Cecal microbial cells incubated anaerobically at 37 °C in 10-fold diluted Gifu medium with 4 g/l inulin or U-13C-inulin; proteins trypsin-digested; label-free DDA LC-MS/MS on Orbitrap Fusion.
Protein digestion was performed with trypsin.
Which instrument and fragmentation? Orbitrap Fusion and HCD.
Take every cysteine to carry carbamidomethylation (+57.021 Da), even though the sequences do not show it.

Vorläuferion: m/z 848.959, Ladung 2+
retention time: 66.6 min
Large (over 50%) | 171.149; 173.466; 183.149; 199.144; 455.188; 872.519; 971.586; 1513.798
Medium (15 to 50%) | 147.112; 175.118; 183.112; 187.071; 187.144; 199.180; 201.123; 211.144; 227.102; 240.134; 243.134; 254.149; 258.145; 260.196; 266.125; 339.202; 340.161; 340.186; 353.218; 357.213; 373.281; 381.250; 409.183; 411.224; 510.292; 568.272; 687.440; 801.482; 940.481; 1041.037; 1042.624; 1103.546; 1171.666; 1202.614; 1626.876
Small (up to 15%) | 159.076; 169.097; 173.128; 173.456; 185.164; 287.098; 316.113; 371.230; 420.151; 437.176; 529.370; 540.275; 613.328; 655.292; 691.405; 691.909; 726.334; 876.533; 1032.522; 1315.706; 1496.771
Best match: ADEPLEAVANGTGVLLK
Confidence: high, 99%
Calculated mass: 1695.9043 Da | Measured neutral mass: 1695.903 Da | Order not fixed by the main ion series: A1-D2, P4-L5, G11-T12, G13-V14
Ion assignments: y9 872.519, y10 971.586, y11 1042.624, int. PLEA 411.224, int. EPL 340.186, y12 1171.666, y8 801.482, y1 147.112, y2 260.196, y3 373.281, y7 687.440, int. TGV-18 240.134, b2 187.071, int. TGV 258.145, int. PLEAV 510.292, a2 159.076, b7 726.334, int. TGVL 371.230, y5 529.370, y14(2+) iso1 691.909, b3 316.113, y14(2+) 691.405, b6 655.292